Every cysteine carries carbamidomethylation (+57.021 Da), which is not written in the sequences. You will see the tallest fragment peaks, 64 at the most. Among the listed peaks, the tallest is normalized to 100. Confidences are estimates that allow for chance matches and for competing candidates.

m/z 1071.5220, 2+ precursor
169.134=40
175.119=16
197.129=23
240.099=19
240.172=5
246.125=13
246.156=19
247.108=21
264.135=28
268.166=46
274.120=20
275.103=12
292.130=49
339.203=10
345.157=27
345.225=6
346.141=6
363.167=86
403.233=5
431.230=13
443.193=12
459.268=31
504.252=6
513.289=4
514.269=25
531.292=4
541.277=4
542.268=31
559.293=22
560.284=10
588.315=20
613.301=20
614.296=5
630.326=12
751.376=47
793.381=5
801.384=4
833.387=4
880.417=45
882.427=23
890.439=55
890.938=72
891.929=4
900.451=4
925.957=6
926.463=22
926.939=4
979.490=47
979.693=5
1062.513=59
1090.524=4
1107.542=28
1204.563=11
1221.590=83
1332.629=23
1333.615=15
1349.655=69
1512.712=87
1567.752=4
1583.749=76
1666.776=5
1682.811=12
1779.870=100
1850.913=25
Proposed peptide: QYAPVAYQNQVEYENVAR - 99%
Modified residues: none
Formula: C95H140N26O31
Precursor error: +5.4 ppm
Cleavages seen: 16 of 17
Precursor neutral mass: 2141.029 Da
Order not shown by the fragments: Q1-Y2
Assignments:
169.13 → internal PV-CO
175.12 → y1
197.13 → internal PV
246.16 → y2
264.14 → a2
268.17 → internal APV
274.12 → b2-H2O
275.10 → b2-NH3
292.13 → b2
339.20 → internal APVA
345.16 → b3-H2O
345.23 → y3
346.14 → b3-NH3
363.17 → b3
431.23 → internal YAPV
443.19 → b4-NH3
459.27 → y4
531.29 → a5
541.28 → b5-H2O
542.27 → b5-NH3
559.29 → b5
588.32 → y5
613.30 → b6-NH3
630.33 → b6
751.38 → y6
880.42 → y7
890.44 → y15^2
890.94 → y15^2 M+1
925.96 → y16^2
979.49 → y8
1062.51 → p-H2O^2
1090.52 → y9-NH3
1107.54 → y9
1204.56 → y10-NH3
1221.59 → y10
1332.63 → y11-NH3
1349.66 → y11
1512.71 → y12
1583.75 → y13
1682.81 → y14
1779.87 → y15
1850.91 → y16

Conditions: Origin (species): Homo sapiens. Recorded for this sample: treatment: SP1 motif DNA; method: label-free; reduction/alkylation: TCEP and MMTS. For digestion, trypsin was used. The fragmentation method was HCD.